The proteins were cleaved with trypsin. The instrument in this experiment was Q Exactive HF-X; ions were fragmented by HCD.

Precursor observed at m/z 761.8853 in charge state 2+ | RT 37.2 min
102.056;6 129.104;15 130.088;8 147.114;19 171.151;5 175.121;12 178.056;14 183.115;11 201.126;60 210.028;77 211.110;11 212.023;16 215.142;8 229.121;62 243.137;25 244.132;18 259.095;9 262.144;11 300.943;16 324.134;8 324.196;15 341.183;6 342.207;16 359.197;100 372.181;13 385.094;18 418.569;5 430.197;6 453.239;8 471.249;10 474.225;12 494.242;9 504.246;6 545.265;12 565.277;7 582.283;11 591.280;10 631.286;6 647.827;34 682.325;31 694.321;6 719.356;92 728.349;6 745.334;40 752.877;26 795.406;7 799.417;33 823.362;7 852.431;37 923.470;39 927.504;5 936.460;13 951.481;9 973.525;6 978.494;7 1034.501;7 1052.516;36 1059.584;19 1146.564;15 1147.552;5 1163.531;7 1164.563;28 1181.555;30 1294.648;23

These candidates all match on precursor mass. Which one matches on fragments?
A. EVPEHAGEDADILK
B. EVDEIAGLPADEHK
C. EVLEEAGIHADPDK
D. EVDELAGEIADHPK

C
Count of matched b and y ions: 4 for A, 4 for B, 20 for C and 4 for D.

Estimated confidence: firm, 99%
Assignments:
a1 102.056
y1-H2O 129.104
y1-NH3 130.088
y1 147.114
a2 201.126
b2-H2O 211.110
int. LE-CO 215.142
b2 229.121
int. LE 243.137
y2-H2O 244.132
int. EE 259.095
y2 262.144
int. HAD 324.134
b3-H2O 324.196
y3-H2O 341.183
b3 342.207
y3 359.197
int. LEE 372.181
b4-H2O 453.239
b4 471.249
y4 474.225
y5 545.265
b5-H2O 582.283
y11²⁺ 591.280
y12²⁺ 647.827
y6 682.325
b7 728.349
prec-H2O²⁺ 752.877
y7 795.406
y8 852.431
y9 923.470
b9 978.494
y10-H2O 1034.501
y10 1052.516
b11-H2O 1146.564
y11-H2O 1163.531
b11 1164.563
y11 1181.555
y12 1294.648